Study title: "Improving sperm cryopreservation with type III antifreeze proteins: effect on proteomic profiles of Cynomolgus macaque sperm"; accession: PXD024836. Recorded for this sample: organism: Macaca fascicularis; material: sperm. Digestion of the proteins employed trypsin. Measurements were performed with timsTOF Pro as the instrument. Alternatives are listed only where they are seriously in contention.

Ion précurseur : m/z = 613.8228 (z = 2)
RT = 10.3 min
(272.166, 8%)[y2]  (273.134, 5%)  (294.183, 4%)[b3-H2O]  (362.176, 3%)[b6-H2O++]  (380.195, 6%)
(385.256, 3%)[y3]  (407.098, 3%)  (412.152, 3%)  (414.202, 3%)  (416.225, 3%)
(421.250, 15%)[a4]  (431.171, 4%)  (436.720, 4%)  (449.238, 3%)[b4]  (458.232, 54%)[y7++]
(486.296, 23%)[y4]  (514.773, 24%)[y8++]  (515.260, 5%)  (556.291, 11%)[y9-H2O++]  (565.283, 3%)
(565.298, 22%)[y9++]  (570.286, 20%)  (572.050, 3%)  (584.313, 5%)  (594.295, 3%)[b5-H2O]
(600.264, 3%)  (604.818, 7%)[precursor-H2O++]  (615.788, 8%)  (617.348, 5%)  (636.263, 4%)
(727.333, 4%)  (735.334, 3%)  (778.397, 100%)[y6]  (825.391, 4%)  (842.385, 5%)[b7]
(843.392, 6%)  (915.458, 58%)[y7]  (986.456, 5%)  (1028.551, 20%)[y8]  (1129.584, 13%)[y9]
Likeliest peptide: PTIHYETLPR (almost certain, 99%)
Modified residues: none
Theoretical neutral mass: 1225.6455 Da
Mass error: -11.8 ppm
Share of listed intensity explained: 78%
Backbone bonds with an ion: 7 of 9
Observed mass: 1225.631 Da